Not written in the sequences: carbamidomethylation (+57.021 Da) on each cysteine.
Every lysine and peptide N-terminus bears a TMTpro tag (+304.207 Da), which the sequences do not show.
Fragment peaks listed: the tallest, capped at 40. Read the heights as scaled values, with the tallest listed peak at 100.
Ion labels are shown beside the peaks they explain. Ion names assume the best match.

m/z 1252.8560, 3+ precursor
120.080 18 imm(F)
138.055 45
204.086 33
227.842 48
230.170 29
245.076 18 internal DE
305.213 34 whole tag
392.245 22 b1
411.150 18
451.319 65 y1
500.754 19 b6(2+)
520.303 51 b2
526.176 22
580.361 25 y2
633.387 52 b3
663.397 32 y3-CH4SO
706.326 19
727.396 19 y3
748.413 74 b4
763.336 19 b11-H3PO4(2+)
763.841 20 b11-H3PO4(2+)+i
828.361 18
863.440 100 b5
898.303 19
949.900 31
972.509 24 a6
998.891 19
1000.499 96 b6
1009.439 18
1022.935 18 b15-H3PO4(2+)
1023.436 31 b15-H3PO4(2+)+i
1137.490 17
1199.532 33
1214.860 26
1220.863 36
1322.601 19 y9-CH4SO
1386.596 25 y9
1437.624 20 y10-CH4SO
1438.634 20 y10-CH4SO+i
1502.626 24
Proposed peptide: SQLDDHPES[Phospho]DDEENFIDANDDEDM[Oxidation]EK - strong
Mods: phosphorylation on S9 and oxidation on M24 | Theoretical neutral mass: 3755.5439 Da | Mass error: +0.6 ppm | Matched intensity: 64% | Backbone bonds with an ion: 10 of 25 | Species: Homo sapiens | Measured neutral mass: 3755.546 Da | Residues the ladder does not order: P7-D17, A18-D23

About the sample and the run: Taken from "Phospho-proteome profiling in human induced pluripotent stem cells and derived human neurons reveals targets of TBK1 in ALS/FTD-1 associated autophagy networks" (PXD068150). Sample source (organism): Homo sapiens. Sample conditions: method: TMTpro 18-plex, Orbitrap HCD MS2. Digestion enzyme: trypsin. The experiment used HCD for fragmentation.